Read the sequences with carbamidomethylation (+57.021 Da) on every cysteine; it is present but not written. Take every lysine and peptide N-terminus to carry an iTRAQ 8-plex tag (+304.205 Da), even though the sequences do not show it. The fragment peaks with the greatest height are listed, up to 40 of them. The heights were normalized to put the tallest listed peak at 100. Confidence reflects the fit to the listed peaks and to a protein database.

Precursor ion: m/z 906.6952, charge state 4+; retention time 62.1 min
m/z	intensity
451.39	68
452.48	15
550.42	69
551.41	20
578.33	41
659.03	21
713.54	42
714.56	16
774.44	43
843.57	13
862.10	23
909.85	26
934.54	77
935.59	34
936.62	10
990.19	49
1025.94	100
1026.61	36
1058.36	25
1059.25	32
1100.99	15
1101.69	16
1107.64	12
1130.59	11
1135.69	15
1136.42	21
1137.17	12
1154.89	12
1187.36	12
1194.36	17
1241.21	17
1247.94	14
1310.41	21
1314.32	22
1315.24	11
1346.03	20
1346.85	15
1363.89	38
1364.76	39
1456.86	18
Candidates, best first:
#1 DSAPVCPVDASGCFTEEVTH[+15.9949]FVGQYVK, probability 0.30
Observed mass: 3622.752 Da
Fragment ions:
  451.39 y1
  452.48 y1 13C
  550.42 y2
  551.41 y2 13C
  578.33 b3
  659.03 b10^2
  713.54 y3
  714.56 y3 13C
  774.44 b5
  934.54 b6
  935.59 b6 13C
  1130.59 b8
  1154.89 y17^2
  1247.94 y19^2
  1314.32 b21^2
  1346.03 y21^2
  1363.89 b22^2

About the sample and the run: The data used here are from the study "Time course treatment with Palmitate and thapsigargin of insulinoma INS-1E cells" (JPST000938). The sample originates from Rattus rattus. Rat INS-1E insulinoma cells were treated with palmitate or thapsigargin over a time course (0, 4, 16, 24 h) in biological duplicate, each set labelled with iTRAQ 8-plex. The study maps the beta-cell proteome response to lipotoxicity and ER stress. Experimental condition: material: INS-1E insulinoma cells; strain: INS-1E. The sample was digested using trypsin. Acquisition: CID on LTQ Orbitrap Velos. The fragment scans are low resolution (about ±0.5 m/z).